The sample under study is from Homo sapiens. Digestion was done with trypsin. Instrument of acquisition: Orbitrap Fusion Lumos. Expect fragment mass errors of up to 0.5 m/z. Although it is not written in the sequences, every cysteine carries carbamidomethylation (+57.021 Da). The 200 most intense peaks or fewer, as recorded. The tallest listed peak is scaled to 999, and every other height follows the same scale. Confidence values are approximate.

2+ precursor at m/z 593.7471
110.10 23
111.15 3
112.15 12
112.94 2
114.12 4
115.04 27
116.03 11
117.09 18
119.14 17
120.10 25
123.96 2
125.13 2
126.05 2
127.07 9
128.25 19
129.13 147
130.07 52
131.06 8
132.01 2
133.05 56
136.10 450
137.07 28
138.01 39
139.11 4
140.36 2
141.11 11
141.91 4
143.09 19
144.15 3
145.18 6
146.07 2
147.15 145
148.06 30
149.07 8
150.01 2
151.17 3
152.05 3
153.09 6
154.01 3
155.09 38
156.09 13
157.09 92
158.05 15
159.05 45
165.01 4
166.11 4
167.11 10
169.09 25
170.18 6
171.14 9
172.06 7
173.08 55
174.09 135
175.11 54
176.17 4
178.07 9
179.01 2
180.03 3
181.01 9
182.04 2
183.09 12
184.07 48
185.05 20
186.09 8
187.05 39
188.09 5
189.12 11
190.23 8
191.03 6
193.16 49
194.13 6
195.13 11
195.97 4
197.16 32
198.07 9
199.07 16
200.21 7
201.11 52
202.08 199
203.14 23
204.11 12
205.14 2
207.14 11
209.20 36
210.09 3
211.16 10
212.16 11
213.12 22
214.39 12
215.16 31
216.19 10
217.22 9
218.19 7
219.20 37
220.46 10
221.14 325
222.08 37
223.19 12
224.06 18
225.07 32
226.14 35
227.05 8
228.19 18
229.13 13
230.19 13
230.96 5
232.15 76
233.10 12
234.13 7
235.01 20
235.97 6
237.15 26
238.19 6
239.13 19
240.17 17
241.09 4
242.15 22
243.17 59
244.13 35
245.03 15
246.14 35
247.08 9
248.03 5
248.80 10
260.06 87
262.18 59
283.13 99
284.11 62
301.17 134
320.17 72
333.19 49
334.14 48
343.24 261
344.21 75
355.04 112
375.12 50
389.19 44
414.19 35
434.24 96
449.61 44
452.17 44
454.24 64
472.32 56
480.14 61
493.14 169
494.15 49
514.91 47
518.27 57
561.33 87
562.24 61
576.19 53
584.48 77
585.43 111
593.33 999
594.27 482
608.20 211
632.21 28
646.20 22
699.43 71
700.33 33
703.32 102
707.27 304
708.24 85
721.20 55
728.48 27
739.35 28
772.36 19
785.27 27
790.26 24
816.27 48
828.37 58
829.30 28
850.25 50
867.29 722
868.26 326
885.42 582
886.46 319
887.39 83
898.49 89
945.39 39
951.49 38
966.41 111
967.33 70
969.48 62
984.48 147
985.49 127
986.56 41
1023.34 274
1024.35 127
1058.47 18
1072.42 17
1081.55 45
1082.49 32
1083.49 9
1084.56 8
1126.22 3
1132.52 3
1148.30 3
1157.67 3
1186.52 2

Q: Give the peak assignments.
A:
| m/z | ion |
|---|---|
| 867.29 | y7 |
| 868.26 | y7 13C |
| 221.14 | b2 |
| 707.27 | y6 |
| 1023.34 | y9 |
| 608.20 | y5 |
| 493.14 | y4 |
| 129.13 | y1-H2O |
| 147.15 | y1 |
| 1024.35 | y9 13C |
| 966.41 | y8 |
| 434.24 | y7^2+ |
| 708.24 | y6 13C |
| 320.17 | b3 |
| 967.33 | y8 13C |
| 480.14 | b4 |
| 262.18 | y2 |
| 850.25 | y7-NH3 |
| 193.16 | a2 |
| 333.19 | y3 |
| 494.15 | y4 13C |
| 452.17 | a4 |

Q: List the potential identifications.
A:
- YGVCVDCADK: 99%

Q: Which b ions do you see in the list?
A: b2, b3 and b4.

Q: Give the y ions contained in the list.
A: y1, y2, y3, y4, y5, y6, y7, y8 and y9.

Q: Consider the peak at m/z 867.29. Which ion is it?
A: m/z 867.29: y7, the last 7 residues (CVDCADK), charge 1+.

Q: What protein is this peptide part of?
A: Zinc finger and BTB domain-containing protein 10 (ZBTB10, Q96DT7), residues 802 to 811.